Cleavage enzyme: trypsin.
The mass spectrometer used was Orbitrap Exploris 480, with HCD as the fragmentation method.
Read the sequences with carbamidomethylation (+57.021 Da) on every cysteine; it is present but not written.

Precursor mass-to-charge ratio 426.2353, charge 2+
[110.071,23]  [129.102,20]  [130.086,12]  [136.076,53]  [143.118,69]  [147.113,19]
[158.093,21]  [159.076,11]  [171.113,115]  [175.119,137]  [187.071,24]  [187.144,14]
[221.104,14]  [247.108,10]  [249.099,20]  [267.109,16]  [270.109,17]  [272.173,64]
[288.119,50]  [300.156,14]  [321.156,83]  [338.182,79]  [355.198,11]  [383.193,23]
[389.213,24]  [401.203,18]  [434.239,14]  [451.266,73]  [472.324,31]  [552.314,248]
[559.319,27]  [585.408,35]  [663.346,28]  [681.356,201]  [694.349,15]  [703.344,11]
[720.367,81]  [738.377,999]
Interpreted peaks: 175.119: y1 +R; 338.182: y2 +Y; 451.266: y3 +I; 552.314: y4 +T; 681.356: y5 +E; 738.377: y6 +G; 171.113: b2 +IG; 300.156: b3 +E; 401.203: b4 +T; 158.093: y1-NH3; 321.156: y2-NH3; 434.239: y3-NH3; 663.346: y5-H2O; 720.367: y6-H2O; 383.193: b4-H2O; 143.118: a2; 159.076: internal GE-CO; 187.071: internal GE; 270.109: internal GET-H2O; 288.119: internal GET; 136.076: imm(Y)
Best match: IGETIYR
Conf.: very strong, 99%
Runners-up: n/a
Chemical formula: C38H62N10O12; Monoisotopic mass: 850.4549 Da; Precursor mass error: +1.4 ppm; Intensity explained: 87%; Backbone bonds with an ion: 6 of 6; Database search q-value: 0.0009